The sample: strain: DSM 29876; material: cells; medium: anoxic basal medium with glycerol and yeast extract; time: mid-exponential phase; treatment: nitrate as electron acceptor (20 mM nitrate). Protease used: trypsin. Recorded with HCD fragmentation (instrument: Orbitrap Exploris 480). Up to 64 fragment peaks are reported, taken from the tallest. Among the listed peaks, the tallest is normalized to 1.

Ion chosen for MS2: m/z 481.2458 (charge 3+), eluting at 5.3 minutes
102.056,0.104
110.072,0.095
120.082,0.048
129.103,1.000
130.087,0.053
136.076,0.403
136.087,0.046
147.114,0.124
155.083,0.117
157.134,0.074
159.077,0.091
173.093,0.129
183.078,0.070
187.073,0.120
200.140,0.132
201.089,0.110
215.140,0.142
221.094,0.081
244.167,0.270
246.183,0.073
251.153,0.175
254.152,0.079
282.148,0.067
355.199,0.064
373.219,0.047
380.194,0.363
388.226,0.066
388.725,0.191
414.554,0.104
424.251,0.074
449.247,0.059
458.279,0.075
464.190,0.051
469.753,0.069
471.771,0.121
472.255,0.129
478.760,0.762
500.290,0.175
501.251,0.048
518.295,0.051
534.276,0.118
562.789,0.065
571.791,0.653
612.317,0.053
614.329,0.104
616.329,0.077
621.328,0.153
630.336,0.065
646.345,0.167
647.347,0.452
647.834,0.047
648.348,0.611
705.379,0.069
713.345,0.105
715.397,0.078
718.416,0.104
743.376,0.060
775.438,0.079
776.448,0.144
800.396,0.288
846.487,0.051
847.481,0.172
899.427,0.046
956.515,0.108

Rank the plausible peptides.
  EAVGEPDKKDEPK (near certain)

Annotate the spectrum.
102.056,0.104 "a1"
110.072,0.095 "?"
120.082,0.048 "?"
129.103,1.000 "y1-H2O"
130.087,0.053 "y1-NH3"
136.076,0.403 "?"
136.087,0.046 "?"
147.114,0.124 "y1"
155.083,0.117 "?"
157.134,0.074 "?"
159.077,0.091 "?"
173.093,0.129 "a2"
183.078,0.070 "b2-H2O"
187.073,0.120 "?"
200.140,0.132 "?"
201.089,0.110 "b2"
215.140,0.142 "?"
221.094,0.081 "?"
244.167,0.270 "y2"
246.183,0.073 "?"
251.153,0.175 "?"
254.152,0.079 "?"
282.148,0.067 "b3-H2O"
355.199,0.064 "y3-H2O"
373.219,0.047 "?"
380.194,0.363 "?"
388.226,0.066 "?"
388.725,0.191 "?"
414.554,0.104 "y11+++"
424.251,0.074 "?"
449.247,0.059 "?"
458.279,0.075 "?"
464.190,0.051 "?"
469.753,0.069 "y8-H2O++"
471.771,0.121 "?"
472.255,0.129 "?"
478.760,0.762 "y8++"
500.290,0.175 "?"
501.251,0.048 "?"
518.295,0.051 "?"
534.276,0.118 "y9-H2O++"
562.789,0.065 "y10-H2O++"
571.791,0.653 "y10++"
612.317,0.053 "y11-H2O++"
614.329,0.104 "?"
616.329,0.077 "y5"
621.328,0.153 "y11++"
630.336,0.065 "?"
646.345,0.167 "?"
647.347,0.452 "?"
647.834,0.047 "y12-H2O++"
648.348,0.611 "?"
705.379,0.069 "?"
713.345,0.105 "?"
715.397,0.078 "?"
718.416,0.104 "?"
743.376,0.060 "?"
775.438,0.079 "?"
776.448,0.144 "?"
800.396,0.288 "?"
846.487,0.051 "?"
847.481,0.172 "?"
899.427,0.046 "?"
956.515,0.108 "y8"